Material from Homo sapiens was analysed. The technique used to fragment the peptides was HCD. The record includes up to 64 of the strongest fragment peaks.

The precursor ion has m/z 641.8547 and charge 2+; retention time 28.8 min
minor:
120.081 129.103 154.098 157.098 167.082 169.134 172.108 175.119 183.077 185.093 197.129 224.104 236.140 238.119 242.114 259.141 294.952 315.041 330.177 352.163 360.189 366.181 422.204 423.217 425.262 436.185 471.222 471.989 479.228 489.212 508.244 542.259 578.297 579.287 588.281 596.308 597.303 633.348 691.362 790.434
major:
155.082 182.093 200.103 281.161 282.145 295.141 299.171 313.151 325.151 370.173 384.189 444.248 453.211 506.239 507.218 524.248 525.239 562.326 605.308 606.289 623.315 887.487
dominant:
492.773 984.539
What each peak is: {"169.134": "int(VP-CO)", "172.108": "a2+", "175.119": "y1+", "182.093": "b2-H2O+", "183.077": "b2-NH3+", "197.129": "int(VP)", "200.103": "b2+", "281.161": "b3-H2O+", "282.145": "b3-NH3+", "299.171": "b3+", "425.262": "y3+", "444.248": "y7++", "492.773": "y8++", "562.326": "y4+", "633.348": "p-NH3++", "691.362": "y5+", "790.434": "y6+", "887.487": "y7+", "984.539": "y8+"}
Best match: QAVPPVEHHLR
Confidence: secure
Intensity explained: 43%; Bonds covered: 8 of 10; Species: Homo sapiens